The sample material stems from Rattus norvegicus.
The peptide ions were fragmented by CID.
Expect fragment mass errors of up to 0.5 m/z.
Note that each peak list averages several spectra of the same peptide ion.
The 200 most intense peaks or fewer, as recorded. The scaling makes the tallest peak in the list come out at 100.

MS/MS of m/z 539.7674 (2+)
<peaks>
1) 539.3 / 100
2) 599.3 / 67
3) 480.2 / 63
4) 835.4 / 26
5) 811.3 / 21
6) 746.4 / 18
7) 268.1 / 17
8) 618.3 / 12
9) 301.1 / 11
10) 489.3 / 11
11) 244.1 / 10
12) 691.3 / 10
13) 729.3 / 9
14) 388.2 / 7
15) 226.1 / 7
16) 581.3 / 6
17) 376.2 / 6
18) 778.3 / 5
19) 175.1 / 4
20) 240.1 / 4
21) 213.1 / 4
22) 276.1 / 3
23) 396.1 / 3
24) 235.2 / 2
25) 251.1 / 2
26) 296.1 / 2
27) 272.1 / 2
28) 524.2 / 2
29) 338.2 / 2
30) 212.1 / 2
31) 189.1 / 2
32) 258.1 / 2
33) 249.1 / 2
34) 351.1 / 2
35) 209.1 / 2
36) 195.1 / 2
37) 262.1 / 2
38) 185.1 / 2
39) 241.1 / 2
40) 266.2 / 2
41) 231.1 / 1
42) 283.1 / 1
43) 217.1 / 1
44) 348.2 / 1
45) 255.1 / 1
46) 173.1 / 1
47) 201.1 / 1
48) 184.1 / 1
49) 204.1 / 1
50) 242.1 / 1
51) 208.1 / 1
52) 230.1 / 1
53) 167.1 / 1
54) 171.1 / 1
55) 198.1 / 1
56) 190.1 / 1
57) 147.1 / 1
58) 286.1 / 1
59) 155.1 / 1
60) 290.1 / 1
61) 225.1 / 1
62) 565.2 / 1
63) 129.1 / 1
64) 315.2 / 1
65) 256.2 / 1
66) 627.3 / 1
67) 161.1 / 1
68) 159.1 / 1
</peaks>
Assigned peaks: 147.1 y1, 226.1 y2-H2O, 240.1 a2, 244.1 y2, 251.1 b2-NH3, 268.1 b2, 283.1 y3-H2O, 301.1 y3, 348.2 b3-NH3, 388.2 y4, 480.2 b4, 581.3 y6-H2O, 599.3 y6, 691.3 b6, 778.3 b7, 811.3 y8, 835.4 b8
Putative peptide: Q[-17.0265]RPDPNSGPK
Probability correct: 0.99
Formula: C45H71N15O16
Explained intensity: 54%
Backbone bonds with an ion: 6 of 9
Species: Rattus norvegicus